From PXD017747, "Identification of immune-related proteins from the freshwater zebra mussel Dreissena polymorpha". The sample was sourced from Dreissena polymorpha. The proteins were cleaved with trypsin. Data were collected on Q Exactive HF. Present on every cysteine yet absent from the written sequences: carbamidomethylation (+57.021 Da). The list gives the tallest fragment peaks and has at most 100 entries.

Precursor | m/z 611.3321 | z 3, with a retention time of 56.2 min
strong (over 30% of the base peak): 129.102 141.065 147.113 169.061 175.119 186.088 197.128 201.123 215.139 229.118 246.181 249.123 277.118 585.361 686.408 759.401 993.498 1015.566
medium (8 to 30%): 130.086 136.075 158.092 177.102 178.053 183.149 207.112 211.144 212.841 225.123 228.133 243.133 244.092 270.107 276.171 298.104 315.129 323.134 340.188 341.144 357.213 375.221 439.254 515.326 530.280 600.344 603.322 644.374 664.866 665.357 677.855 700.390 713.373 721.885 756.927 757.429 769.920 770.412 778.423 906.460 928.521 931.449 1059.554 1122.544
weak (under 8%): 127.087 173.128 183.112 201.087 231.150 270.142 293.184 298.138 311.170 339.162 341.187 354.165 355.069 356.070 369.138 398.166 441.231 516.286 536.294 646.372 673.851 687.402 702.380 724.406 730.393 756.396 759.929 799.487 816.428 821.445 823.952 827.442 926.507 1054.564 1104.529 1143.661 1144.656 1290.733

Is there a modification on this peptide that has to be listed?
No, none to report.

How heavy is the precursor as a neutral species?
The calculation (m/z − 1.00728) × 3 returns 1830.974 Da.

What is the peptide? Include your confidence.
1. ANEAGVFKSEITPIEVK, probability 99%

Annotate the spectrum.
129.102 y(1)-H2O
130.086 y(1)-NH3
147.113 y(1)
158.092 a(2)
169.061 b(2)-NH3
186.088 b(2)
228.133 int AGV
246.181 y(2)
293.184 y(5) 2+
298.104 b(3)-NH3
315.129 b(3)
340.188 int PIE
357.213 y(3)-H2O
369.138 b(4)-NH3
375.221 y(3)
439.254 int PIEV
441.231 int EITP
585.361 y(5)
686.408 y(6)
799.487 y(7)
823.952 y(15) 2+
1015.566 y(9)
1143.661 y(10)
1144.656 y(10) 13C
1290.733 y(11)

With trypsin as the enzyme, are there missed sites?
Missed cleavage count: 1; located after K8.

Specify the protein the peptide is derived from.
Mitochondrial 3-ketoacyl-coa thiolase (DPMN_008950, A0A9D4N0A8), residues 196 to 212.

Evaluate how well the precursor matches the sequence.
The computed m/z is 611.3315; the error is therefore +0.9 ppm.